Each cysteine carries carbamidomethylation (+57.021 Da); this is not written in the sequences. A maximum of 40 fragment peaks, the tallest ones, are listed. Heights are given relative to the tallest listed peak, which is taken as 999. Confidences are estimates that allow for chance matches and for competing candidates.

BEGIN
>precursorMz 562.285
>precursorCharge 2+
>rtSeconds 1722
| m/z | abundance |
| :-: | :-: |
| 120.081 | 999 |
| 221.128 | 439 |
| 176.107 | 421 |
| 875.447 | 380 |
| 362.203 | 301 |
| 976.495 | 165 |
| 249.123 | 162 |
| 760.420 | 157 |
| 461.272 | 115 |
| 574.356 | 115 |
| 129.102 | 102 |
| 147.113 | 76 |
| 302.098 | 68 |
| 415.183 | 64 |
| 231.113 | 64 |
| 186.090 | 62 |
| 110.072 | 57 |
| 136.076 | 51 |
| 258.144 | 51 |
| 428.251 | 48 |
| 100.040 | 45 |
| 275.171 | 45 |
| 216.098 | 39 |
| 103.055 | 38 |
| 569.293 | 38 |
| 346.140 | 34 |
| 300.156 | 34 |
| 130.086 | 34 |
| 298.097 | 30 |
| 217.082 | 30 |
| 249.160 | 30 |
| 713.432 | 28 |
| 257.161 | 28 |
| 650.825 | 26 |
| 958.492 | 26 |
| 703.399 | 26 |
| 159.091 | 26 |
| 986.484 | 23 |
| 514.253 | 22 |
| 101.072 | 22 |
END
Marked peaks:
101.072: Q immonium
120.081: F immonium
129.102: y1-18
130.086: y1-17
147.113: y1
216.098: int(SQ)
217.082: int(TD)
221.128: a2
231.113: b2-18
249.123: b2
257.161: y2-18
258.144: y2-17
275.171: y2
300.156: int(GQ[+0.9840]L)
302.098: int(DGQ[+0.9840])
346.140: b3-18
362.203: y3
415.183: int(DGQ[+0.9840]L)
428.251: int(LVSQ)
461.272: y4
574.356: y5
703.399: y6
760.420: y7
875.447: y8
958.492: y9-18
976.495: y9
Best candidate: FTDGQ[+0.9840]LVSQK [99%]
Calculated mass: 1122.5557 Da
Share of listed intensity explained: 80%
Bond coverage: 9 of 9
Order taken from the database: none

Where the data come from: The sample material stems from Homo sapiens. The sample: strain: HEK293T; medium: DMEM with 10% fetal calf serum and 2 mM glutamine; method: Q Exactive, HCD, label-free. enzyme=trypsin. Fragmentation was done with HCD.